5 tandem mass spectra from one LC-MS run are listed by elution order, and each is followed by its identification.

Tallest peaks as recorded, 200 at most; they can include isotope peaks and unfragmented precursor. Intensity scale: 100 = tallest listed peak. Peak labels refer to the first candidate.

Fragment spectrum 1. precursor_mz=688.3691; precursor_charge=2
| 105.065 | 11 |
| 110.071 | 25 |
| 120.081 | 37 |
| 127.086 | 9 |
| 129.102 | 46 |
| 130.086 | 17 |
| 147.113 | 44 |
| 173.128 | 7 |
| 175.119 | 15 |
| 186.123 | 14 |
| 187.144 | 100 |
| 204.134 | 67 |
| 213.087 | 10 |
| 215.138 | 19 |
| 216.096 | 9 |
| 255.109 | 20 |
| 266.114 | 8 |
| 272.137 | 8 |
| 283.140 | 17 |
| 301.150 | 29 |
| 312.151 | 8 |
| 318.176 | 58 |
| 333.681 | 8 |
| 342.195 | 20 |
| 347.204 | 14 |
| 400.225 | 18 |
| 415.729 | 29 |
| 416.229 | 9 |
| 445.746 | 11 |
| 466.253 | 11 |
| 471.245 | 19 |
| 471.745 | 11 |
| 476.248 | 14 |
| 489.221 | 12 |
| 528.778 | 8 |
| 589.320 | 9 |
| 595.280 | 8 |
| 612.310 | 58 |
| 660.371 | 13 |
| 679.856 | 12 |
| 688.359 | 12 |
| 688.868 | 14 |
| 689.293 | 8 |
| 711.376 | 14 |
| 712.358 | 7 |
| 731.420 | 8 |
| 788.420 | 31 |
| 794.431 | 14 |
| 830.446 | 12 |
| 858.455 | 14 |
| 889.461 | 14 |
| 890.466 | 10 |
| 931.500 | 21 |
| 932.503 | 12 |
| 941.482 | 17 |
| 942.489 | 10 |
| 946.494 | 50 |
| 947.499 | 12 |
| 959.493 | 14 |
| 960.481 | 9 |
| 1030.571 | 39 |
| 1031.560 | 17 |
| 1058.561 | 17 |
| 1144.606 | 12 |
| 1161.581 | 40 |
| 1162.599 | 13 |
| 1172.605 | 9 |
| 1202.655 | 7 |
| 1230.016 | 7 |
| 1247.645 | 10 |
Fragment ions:
147.11 → y1 +K
204.13 → y2 +G
318.18 → y3 +N
272.14 → b2 +DR
400.23 → b3 +K
612.31 → b5 +PD
711.38 → b6 +V
858.46 → b7 +F
959.49 → b8 +T
1058.56 → b9 +V
1172.61 → b10 +N
129.10 → y1-H2O
130.09 → y1-NH3
186.12 → y2-H2O
301.15 → y3-NH3
255.11 → b2-NH3
595.28 → b5-NH3
941.48 → b8-H2O
471.25 → b8-H2O++
830.45 → a7
931.50 → a8
1030.57 → a9
1144.61 → a10
679.86 → precursor-NH3++
120.08 → imm F
471.75 → b8-H2O++ 13C
932.50 → a8 13C
942.49 → b8-H2O 13C
Proposed sequence: DRKPDVFTVNGK, probability 0.99

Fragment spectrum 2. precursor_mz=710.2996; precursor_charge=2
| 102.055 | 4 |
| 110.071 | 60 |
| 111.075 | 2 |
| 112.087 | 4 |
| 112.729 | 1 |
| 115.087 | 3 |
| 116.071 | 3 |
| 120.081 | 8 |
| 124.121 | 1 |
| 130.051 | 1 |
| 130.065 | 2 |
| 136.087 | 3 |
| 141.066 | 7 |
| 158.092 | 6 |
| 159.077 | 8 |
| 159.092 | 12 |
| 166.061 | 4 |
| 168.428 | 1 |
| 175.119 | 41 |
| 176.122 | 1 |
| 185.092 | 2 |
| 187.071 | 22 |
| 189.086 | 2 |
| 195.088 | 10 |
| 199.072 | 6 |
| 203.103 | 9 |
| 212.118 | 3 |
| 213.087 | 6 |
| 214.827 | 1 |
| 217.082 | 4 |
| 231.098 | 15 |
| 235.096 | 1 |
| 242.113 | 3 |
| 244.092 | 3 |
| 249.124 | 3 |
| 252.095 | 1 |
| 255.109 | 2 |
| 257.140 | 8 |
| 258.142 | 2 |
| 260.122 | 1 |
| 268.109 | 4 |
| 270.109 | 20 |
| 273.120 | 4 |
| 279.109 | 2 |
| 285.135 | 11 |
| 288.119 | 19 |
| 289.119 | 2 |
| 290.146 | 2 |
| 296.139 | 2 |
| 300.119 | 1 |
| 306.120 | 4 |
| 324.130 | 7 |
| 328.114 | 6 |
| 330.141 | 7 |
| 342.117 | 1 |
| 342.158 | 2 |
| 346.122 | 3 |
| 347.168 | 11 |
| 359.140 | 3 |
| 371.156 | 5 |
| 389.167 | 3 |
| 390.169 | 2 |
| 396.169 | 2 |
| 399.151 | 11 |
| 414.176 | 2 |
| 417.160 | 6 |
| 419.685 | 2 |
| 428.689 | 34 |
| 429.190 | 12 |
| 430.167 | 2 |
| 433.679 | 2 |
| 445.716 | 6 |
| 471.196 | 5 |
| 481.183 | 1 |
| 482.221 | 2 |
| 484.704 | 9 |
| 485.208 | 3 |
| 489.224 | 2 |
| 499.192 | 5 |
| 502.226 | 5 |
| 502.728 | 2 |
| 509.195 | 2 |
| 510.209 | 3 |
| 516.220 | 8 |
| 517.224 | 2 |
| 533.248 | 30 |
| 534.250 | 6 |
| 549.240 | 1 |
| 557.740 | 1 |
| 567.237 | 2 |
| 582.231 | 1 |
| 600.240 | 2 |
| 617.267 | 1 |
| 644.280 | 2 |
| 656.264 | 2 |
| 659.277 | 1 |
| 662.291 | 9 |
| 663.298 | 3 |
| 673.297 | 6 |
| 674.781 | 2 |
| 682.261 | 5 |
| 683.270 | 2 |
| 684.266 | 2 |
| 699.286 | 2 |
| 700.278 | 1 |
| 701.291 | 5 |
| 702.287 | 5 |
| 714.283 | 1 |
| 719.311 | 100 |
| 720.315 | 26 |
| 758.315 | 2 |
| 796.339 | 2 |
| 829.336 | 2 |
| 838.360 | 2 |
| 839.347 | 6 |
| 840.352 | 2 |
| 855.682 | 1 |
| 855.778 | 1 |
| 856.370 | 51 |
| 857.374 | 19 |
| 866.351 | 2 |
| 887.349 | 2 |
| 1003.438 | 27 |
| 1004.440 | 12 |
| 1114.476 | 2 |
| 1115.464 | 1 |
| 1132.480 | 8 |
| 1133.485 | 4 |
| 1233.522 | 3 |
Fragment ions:
175.12 → y1 +R
290.15 → y2 +D
347.17 → y3 +G
533.25 → y4 +W
662.29 → y5 +E
719.31 → y6 +G
856.37 → y7 +H
428.69 → y7++
1003.44 → y8 +F
502.23 → y8++
1132.48 → y9 +E
1233.52 → y10 +T
617.27 → y10++
674.78 → y11++ +D
187.07 → b2 +AD
288.12 → b3 +T
417.16 → b4 +E
701.29 → b6 +FH
758.32 → b7 +G
887.35 → b8 +E
158.09 → y1-NH3
273.12 → y2-NH3
330.14 → y3-NH3
516.22 → y4-NH3
644.28 → y5-H2O
702.29 → y6-NH3
838.36 → y7-H2O
839.35 → y7-NH3
419.69 → y7-H2O++
1114.48 → y9-H2O
1115.46 → y9-NH3
557.74 → y9-H2O++
270.11 → b3-H2O
399.15 → b4-H2O
159.08 → a2
260.12 → a3
389.17 → a4
673.30 → a6
189.09 → int. DT-CO
195.09 → int. HG
199.07 → int. DT-H2O
203.10 → int. TE-CO
213.09 → int. TE-H2O
217.08 → int. DT
231.10 → int. TE
257.14 → int. FH-CO
285.14 → int. FH
306.12 → int. HGE-H2O
324.13 → int. HGE
328.11 → int. DTE-H2O
342.16 → int. FHG
346.12 → int. DTE
396.17 → int. EFH-H2O
414.18 → int. EFH
471.20 → int. EFHG
510.21 → int. HGEW
102.06 → imm E
110.07 → imm H
112.09 → imm R-NH3
120.08 → imm F
159.09 → imm W
111.08 → imm H 13C
176.12 → y1 13C
258.14 → int. FH-CO 13C
289.12 → b3 13C
429.19 → y7++ 13C
502.73 → y8++ 13C
517.22 → y4-NH3 13C
534.25 → y4 13C
663.30 → y5 13C
720.32 → y6 13C
840.35 → y7-NH3 13C
857.37 → y7 13C
1004.44 → y8 13C
1133.49 → y9 13C
Proposed sequence: ADTEFHGEWGDR, probability 0.99

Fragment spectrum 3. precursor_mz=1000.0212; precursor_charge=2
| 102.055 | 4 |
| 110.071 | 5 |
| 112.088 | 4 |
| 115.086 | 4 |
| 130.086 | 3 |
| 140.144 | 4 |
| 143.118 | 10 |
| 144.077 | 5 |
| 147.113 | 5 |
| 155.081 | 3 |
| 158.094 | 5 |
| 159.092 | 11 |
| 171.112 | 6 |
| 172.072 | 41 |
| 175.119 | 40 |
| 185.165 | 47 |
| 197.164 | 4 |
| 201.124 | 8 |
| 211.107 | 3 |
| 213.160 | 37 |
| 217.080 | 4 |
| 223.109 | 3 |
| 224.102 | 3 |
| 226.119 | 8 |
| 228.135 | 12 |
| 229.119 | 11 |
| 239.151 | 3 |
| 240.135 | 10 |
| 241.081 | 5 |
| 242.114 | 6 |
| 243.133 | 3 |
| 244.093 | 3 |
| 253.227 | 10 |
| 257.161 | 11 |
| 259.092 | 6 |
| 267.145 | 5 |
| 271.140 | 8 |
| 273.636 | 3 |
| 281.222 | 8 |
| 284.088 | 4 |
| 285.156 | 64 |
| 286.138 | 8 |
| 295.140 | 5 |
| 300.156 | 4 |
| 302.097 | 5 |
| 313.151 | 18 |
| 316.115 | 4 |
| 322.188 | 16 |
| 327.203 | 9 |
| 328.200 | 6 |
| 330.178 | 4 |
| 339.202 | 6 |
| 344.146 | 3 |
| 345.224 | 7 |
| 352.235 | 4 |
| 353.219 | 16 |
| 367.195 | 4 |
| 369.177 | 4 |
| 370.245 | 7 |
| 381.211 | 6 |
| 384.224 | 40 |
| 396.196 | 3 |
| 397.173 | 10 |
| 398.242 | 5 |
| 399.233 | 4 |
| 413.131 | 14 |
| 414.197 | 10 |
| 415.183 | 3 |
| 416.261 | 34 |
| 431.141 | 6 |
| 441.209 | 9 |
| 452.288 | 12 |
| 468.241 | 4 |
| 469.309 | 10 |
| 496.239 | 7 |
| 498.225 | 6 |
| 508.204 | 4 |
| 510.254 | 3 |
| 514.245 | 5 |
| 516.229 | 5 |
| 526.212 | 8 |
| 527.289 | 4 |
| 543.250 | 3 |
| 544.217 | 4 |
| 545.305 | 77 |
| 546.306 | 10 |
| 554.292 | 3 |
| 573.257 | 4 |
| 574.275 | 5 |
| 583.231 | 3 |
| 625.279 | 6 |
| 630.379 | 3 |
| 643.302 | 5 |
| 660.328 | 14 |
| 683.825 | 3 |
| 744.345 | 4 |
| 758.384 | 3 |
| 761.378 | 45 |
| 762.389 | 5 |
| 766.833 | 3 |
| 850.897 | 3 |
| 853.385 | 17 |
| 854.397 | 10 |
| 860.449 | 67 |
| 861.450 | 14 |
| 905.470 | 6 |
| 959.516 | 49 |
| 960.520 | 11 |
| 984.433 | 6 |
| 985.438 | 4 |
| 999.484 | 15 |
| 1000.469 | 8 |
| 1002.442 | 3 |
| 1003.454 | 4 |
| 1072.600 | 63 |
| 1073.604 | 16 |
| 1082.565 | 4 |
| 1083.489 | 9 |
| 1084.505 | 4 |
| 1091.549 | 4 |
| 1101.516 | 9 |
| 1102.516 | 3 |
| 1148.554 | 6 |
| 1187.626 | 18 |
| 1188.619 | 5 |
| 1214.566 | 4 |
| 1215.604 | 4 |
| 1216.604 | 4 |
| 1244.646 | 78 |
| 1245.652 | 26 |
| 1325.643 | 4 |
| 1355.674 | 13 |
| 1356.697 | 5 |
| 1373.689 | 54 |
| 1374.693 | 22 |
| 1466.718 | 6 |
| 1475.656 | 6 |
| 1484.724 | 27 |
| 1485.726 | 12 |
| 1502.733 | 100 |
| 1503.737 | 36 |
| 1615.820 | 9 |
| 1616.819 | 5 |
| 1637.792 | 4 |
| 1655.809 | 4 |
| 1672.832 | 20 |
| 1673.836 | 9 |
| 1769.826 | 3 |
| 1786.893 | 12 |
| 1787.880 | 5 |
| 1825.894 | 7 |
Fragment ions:
175.12 → y1 +R
345.22 → y3 +GI
416.26 → y4 +A
545.31 → y5 +E
660.33 → y6 +D
761.38 → y7 +T
860.45 → y8 +V
959.52 → y9 +V
1072.60 → y10 +L
1187.63 → y11 +D
1244.65 → y12 +G
1373.69 → y13 +E
1502.73 → y14 +E
1615.82 → y15 +I
1672.83 → y16 +G
1786.89 → y17 +N
213.16 → b2 +VL
327.20 → b3 +N
384.22 → b4 +G
158.09 → y1-NH3
328.20 → y3-NH3
399.23 → y4-NH3
527.29 → y5-H2O
643.30 → y6-NH3
744.35 → y7-NH3
1355.67 → y13-H2O
1484.72 → y14-H2O
1655.81 → y16-NH3
367.20 → b4-NH3
1637.79 → b16-NH3
185.17 → a2
143.12 → int. GI-CO
144.08 → int. NG-CO
171.11 → int. GI
172.07 → int. NG
201.12 → int. VT
217.08 → int. TD
228.14 → int. LN
229.12 → int. DL
241.08 → int. EE-H2O
243.13 → int. IE
259.09 → int. EE
284.09 → int. EGD-H2O
285.16 → int. LNG
286.14 → int. GDL
300.16 → int. GIE
302.10 → int. EGD
316.12 → int. EEG
398.24 → int. LNGI
414.20 → int. NGIE
415.18 → int. EGDL
431.14 → int. EEGD
102.06 → imm E
112.09 → imm R-NH3
546.31 → y5 13C
861.45 → y8 13C
960.52 → y9 13C
1073.60 → y10 13C
1188.62 → y11 13C
1245.65 → y12 13C
1374.69 → y13 13C
1485.73 → y14-H2O 13C
1503.74 → y14 13C
1616.82 → y15 13C
1673.84 → y16 13C
Proposed sequence: VLNGIEEGDLVVTDEAGIR, probability 0.99

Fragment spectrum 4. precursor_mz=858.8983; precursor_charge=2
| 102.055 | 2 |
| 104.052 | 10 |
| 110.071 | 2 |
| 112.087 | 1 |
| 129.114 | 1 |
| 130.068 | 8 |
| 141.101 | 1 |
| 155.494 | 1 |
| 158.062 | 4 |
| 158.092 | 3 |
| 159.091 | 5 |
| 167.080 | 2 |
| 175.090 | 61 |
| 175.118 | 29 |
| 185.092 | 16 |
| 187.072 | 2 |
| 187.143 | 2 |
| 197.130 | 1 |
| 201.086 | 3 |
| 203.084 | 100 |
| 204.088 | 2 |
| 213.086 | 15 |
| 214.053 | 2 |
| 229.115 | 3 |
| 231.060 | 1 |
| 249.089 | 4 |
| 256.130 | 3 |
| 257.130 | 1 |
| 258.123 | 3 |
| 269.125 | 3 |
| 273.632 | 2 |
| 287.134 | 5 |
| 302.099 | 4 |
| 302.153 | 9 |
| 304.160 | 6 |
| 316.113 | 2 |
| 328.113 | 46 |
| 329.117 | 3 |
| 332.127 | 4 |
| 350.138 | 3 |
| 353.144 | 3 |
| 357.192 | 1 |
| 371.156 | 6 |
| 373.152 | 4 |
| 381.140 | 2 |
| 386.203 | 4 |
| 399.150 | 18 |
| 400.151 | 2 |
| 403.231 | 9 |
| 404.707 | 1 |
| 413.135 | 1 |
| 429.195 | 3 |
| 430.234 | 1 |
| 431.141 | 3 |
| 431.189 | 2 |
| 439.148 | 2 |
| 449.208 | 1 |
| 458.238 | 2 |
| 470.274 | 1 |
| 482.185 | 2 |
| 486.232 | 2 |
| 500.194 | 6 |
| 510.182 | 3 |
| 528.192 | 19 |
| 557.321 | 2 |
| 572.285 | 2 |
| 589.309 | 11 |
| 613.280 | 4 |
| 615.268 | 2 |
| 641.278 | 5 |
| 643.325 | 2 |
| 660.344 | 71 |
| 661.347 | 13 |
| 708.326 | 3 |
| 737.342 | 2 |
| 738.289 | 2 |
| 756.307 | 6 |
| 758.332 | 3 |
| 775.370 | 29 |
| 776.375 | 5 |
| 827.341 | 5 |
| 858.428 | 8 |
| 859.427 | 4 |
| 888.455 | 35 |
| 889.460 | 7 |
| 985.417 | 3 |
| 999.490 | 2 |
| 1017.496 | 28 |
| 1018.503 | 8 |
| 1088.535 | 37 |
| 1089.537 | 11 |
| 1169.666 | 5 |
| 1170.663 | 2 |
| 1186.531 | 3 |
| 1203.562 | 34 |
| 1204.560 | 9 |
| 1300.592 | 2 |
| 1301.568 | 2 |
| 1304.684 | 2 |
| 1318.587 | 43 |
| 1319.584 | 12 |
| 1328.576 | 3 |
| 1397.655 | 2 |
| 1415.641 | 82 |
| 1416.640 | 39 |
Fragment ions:
175.12 → y1 +R
304.16 → y2 +E
403.23 → y3 +V
589.31 → y4 +W
660.34 → y5 +A
775.37 → y6 +D
888.46 → y7 +L
1017.50 → y8 +E
1088.54 → y9 +A
1203.56 → y10 +D
1318.59 → y11 +D
1415.64 → y12 +P
708.33 → y12++
203.08 → b2 +MA
302.15 → b3 +V
158.09 → y1-NH3
287.13 → y2-NH3
386.20 → y3-NH3
572.29 → y4-NH3
999.49 → y8-H2O
1186.53 → y10-NH3
1301.57 → y11-NH3
175.09 → a2
185.09 → int. PD-CO
187.07 → int. DA
197.13 → int. VP
201.09 → int. AE
213.09 → int. PD
231.06 → int. DD
258.12 → int. AW
302.10 → int. DDA
316.11 → int. DAE
328.11 → int. PDD
357.19 → int. AWV
373.15 → int. DAW
399.15 → int. PDDA
429.20 → int. DAEL
431.14 → int. DDAE
486.23 → int. LDAW
528.19 → int. PDDAE
641.28 → int. PDDAEL
102.06 → imm E
104.05 → imm M
112.09 → imm R-NH3
129.11 → imm R
159.09 → imm W
204.09 → b2 13C
329.12 → int. PDD 13C
400.15 → int. PDDA 13C
661.35 → y5 13C
776.38 → y6 13C
889.46 → y7 13C
1018.50 → y8 13C
1089.54 → y9 13C
1204.56 → y10 13C
1319.58 → y11 13C
1416.64 → y12 13C
Proposed sequence: MAVPDDAELDAWVER, probability 0.99

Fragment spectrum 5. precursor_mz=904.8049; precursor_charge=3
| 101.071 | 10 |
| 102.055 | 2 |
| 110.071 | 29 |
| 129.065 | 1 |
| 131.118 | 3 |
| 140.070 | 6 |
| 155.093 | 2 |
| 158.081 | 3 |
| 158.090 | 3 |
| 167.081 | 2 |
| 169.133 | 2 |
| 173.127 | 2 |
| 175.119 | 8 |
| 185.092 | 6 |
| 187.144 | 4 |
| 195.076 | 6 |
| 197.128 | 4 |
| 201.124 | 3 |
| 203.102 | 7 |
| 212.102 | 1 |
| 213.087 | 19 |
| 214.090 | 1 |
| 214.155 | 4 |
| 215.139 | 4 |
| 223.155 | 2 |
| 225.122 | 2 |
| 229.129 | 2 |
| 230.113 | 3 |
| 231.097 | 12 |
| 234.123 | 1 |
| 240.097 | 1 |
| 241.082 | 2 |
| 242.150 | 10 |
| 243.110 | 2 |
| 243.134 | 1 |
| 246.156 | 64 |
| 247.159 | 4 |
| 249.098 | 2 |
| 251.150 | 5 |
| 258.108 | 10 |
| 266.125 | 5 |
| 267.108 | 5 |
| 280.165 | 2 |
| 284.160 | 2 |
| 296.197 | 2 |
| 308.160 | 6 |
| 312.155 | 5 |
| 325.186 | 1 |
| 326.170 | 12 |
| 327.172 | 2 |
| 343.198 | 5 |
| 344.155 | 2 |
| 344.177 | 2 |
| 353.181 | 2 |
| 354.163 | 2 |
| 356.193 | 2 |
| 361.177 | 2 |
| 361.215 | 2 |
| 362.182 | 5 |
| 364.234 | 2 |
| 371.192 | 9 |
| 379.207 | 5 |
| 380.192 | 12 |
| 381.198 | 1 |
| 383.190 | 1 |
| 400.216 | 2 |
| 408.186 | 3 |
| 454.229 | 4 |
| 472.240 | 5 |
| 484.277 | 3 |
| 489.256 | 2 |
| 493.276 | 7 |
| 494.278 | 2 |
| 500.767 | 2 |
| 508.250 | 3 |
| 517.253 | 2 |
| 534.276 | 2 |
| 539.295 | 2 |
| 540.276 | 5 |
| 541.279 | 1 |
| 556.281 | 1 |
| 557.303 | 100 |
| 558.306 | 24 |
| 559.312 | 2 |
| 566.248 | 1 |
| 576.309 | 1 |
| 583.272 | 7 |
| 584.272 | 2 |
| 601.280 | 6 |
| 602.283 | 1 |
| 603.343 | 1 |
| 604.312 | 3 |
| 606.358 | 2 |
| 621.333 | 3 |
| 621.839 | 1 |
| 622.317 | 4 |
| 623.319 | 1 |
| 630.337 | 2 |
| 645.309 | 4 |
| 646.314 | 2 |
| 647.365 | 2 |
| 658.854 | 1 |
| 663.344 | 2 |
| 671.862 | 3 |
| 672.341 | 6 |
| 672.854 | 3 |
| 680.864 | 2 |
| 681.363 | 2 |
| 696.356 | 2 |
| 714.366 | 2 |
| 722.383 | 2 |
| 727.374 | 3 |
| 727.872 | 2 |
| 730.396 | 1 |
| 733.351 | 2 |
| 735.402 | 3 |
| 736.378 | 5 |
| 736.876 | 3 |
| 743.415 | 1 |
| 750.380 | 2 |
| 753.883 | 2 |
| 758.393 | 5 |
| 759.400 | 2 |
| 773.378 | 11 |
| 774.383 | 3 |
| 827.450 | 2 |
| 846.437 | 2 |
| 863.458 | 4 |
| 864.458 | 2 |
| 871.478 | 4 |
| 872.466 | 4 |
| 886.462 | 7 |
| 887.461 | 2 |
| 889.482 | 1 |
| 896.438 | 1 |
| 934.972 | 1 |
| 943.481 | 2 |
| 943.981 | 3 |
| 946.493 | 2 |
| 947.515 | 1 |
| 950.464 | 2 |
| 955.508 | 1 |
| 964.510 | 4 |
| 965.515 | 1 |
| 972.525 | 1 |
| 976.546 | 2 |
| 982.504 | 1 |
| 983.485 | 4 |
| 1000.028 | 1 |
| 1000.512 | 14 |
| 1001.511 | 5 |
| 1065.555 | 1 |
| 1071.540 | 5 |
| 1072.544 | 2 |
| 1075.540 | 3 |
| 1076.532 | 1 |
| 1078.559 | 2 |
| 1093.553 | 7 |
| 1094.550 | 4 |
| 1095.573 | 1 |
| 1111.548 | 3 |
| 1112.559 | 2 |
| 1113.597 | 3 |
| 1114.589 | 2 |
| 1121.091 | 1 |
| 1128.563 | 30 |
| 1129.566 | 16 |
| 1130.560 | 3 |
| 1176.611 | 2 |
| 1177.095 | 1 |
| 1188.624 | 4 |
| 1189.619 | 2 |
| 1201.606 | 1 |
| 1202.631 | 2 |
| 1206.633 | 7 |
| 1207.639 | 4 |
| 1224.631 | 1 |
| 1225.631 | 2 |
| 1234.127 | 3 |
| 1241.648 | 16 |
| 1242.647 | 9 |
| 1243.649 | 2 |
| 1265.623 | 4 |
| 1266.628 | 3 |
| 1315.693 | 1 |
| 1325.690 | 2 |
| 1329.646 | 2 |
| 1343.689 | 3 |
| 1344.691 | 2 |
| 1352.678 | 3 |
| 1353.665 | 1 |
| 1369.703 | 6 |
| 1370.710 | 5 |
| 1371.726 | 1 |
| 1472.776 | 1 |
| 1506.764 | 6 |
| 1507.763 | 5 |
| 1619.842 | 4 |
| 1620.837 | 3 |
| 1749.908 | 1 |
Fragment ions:
175.12 → y1 +R
246.16 → y2 +A
557.30 → y5 +PVD
773.38 → y7 +TD
886.46 → y8 +L
1000.51 → y9 +N
1071.54 → y10 +A
1128.56 → y11 +G
1241.65 → y12 +I
621.33 → y12++
1369.70 → y13 +Q
1506.76 → y14 +H
753.88 → y14++
1619.84 → y15 +L
943.48 → y17++ +HE
1000.03 → y18++ +L
1121.09 → y20++ +EI
231.10 → b2 +ET
344.18 → b3 +L
472.24 → b4 +Q
601.28 → b5 +E
714.37 → b6 +I
827.45 → b7 +L
964.51 → b8 +H
1093.55 → b9 +E
1206.63 → b10 +L
1343.69 → b11 +H
736.38 → b12++ +Q
1078.56 → b19++
1176.61 → b21++ +PV
1234.13 → b22++ +D
158.09 → y1-NH3
229.13 → y2-NH3
344.16 → y3-NH3
539.30 → y5-H2O
540.28 → y5-NH3
982.50 → y9-H2O
983.49 → y9-NH3
1111.55 → y11-NH3
1224.63 → y12-NH3
1352.68 → y13-NH3
934.97 → y17-NH3++
213.09 → b2-H2O
326.17 → b3-H2O
454.23 → b4-H2O
583.27 → b5-H2O
696.36 → b6-H2O
946.49 → b8-H2O
1075.54 → b9-H2O
1188.62 → b10-H2O
1325.69 → b11-H2O
663.34 → b11-H2O++
727.37 → b12-H2O++
102.06 → a1
203.10 → a2
1065.56 → a9
1315.69 → a11
129.07 → int. GA
169.13 → int. PV-CO
187.14 → int. TL-CO
197.13 → int. PV
214.16 → int. LQ-CO
215.14 → int. TL
223.16 → int. LH-CO
225.12 → int. EI-H2O
230.11 → int. QE-CO
240.10 → int. QE-H2O
242.15 → int. LQ
243.11 → int. GAN
243.13 → int. EI
249.10 → int. HE-H2O
251.15 → int. LH
258.11 → int. QE
266.13 → int. HQ
267.11 → int. HE
312.16 → int. DPV
325.19 → int. TLQ-H2O
343.20 → int. TLQ
353.18 → int. LQE-H2O
356.19 → int. IGAN
362.18 → int. LHE-H2O
364.23 → int. ILH
371.19 → int. LQE
379.21 → int. LHQ
380.19 → int. LHE
383.19 → int. PVDA
400.22 → int. ANLT
484.28 → int. LQEI
493.28 → int. EILH
508.25 → int. ELHQ
517.25 → int. HELH
101.07 → imm Q
110.07 → imm H
214.09 → b2-H2O 13C
247.16 → y2 13C
327.17 → b3-H2O 13C
381.20 → int. LHE 13C
494.28 → int. EILH 13C
541.28 → y5-NH3 13C
558.31 → y5 13C
559.31 → y5 13C2
584.27 → b5-H2O 13C
602.28 → b5 13C
621.84 → y12++ 13C
727.87 → b12-H2O++ 13C
736.88 → b12++ 13C
774.38 → y7 13C
887.46 → y8 13C
943.98 → y17++ 13C
965.52 → b8 13C
1001.51 → y9 13C
1072.54 → y10 13C
1094.55 → b9 13C
1112.56 → y11-NH3 13C
1129.57 → y11 13C
1130.56 → y11 13C2
1189.62 → b10-H2O 13C
1207.64 → b10 13C
1225.63 → y12-NH3 13C
1242.65 → y12 13C
1243.65 → y12 13C2
1344.69 → b11 13C
1370.71 → y13 13C
1371.73 → y13 13C2
1507.76 → y14 13C
1620.84 → y15 13C
Proposed sequence: ETLQEILHELHQIGANLTDPVDAR, probability 0.99

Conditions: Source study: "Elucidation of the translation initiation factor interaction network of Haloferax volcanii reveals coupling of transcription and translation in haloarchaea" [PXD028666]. The origin of the sample is Haloferax volcanii. Nickel-chelating Sepharose affinity eluates dialyzed, trypsin digested, C18 desalted; nanoLC on 50 cm C18 column, Orbitrap Velos Pro, data-dependent CID or HCD MS/MS; Proteome Discoverer SEQUEST search. The sample: material: cytoplasmic extract, nickel affinity eluate; extract: His6-tag co-affinity isolation, tryptic digest. Proteins were cut into peptides with trypsin. Spectra were acquired by HCD fragmentation; the instrument was LTQ Orbitrap Velos.